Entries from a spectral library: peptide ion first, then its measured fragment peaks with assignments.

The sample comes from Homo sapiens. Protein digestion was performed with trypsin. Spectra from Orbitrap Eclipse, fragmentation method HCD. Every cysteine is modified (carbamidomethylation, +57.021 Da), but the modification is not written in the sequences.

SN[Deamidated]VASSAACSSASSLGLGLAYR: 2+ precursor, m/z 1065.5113
142.047	9	?
175.118	14	y1
176.265	10	?
187.108	12	?
229.024	26	?
256.128	11	?
274.139	25	a3
299.135	13	?
327.165	10	?
338.181	8	y2
373.173	16	b4
409.217	28	y3
442.189	12	b5-H2O
460.190	10	?
511.217	11	?
547.232	11	b6
579.323	28	y5
590.278	13	a7
600.252	15	b7-H2O
618.270	13	b7
749.429	55	y7
862.521	25	y8
949.547	29	y9
1001.505	14	?
1036.568	39	y10
1107.620	28	y11
1194.643	49	y12
1281.671	68	y13
1282.654	41	?
1441.709	100	y14
1443.136	11	?
1443.687	13	?
1512.742	85	y15
1583.784	31	y16
1584.797	34	y16 isotope
1670.829	28	y17
1757.841	33	y18
1828.877	15	y19
1829.909	18	?
Chance of being right: 95%

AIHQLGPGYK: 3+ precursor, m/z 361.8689
120.081	25	?
124.521	8	?
129.066	15	?
129.102	34	y1-H2O
130.086	25	y1-NH3
132.377	9	?
136.075	100	imm(Y)
147.113	35	y1
155.081	19	?
157.133	11	a2
159.457	9	?
162.262	8	?
175.119	25	?
193.096	14	?
229.022	17	?
229.047	9	?
232.629	38	y4++
257.161	9	?
259.656	22	?
265.144	13	?
266.123	13	?
268.169	43	?
283.980	13	?
296.681	13	?
310.178	13	y2
318.145	14	internal PGY
322.187	21	b3
339.212	11	?
344.172	9	?
347.169	15	?
367.196	24	y3
381.230	11	?
430.277	39	?
431.278	53	?
432.256	13	?
450.243	28	b4
464.244	43	y4
486.346	9	?
493.305	11	?
521.272	25	y5
593.343	24	?
594.345	49	?
605.337	13	?
Chance of being right: 99%

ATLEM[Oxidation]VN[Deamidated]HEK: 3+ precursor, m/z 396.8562
120.081	16	?
127.086	14	?
129.102	54	y1-H2O
130.086	18	y1-NH3
136.075	100	?
145.097	41	a2
147.113	29	y1
157.097	7	?
169.133	10	?
173.092	24	b2
173.129	9	?
175.119	10	?
187.144	56	?
195.076	8	?
196.061	7	?
197.128	22	?
204.134	13	?
215.139	43	?
225.098	8	?
229.021	17	?
233.132	10	?
240.099	9	?
243.133	19	?
249.159	72	?
258.146	13	y2-H2O
259.074	13	?
260.195	11	?
267.108	10	?
276.155	13	y2
277.155	13	?
292.128	13	?
370.246	7	?
371.226	10	?
382.138	8	?
387.674	10	y6++
388.257	7	?
390.169	7	internal LEM[Oxidation]
411.193	14	?
413.214	33	y3
420.188	21	?
421.179	7	?
443.188	20	y7-H2O++
476.741	9	?
498.302	31	?
499.288	52	?
510.231	14	y4-H2O
516.313	50	?
517.306	23	?
528.239	59	y4
533.283	14	?
558.336	17	?
609.294	10	y5-H2O
627.303	28	y5
679.375	93	?
680.369	58	?
692.338	7	?
710.341	22	y6-CH4SO
756.336	7	y6-H2O
774.340	25	y6
821.366	7	?
839.388	22	y7-CH4SO
885.377	15	y7-H2O
903.388	20	y7
904.404	13	?
Chance of being right: 99%

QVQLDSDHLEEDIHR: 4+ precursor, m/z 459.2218
120.080	21	?
129.102	24	?
136.075	44	?
147.113	15	?
156.593	31	y2++
173.127	16	?
175.118	87	y1
182.129	31	?
183.112	100	?
195.077	27	?
197.128	49	?
199.180	32	?
200.139	28	a2
201.123	15	?
210.124	18	b2-H2O
211.107	19	b2-NH3
213.134	57	y3++
214.156	18	?
223.109	14	?
223.154	16	internal HL-CO
227.174	20	?
229.037	18	?
230.112	63	?
251.150	19	internal HL
266.160	21	?
284.172	24	?
312.177	83	y2
339.168	28	b3-NH3
343.198	15	?
397.253	18	?
401.257	34	?
417.528	14	y10+++
425.261	36	y3
453.209	23	b8-H2O++
454.719	22	precursor-H2O++++
454.970	19	precursor-NH3++++
455.872	34	y11+++
524.327	19	?
524.760	29	y8++
526.298	26	?
527.310	18	?
530.253	28	?
530.578	25	?
540.289	18	y4
566.290	16	b5-H2O
582.267	26	y9++
625.788	36	y10++
666.422	16	?
669.329	38	y5
674.794	22	y11-NH3++
683.303	71	y11++
689.371	17	?
696.307	22	b12-H2O++
697.289	14	?
716.410	16	?
718.393	30	?
768.345	20	b7-H2O
776.389	45	?
798.366	59	y6
847.425	34	?
911.450	31	y7
918.468	49	?
941.344	20	?
1032.556	19	?
Chance of being right: 99%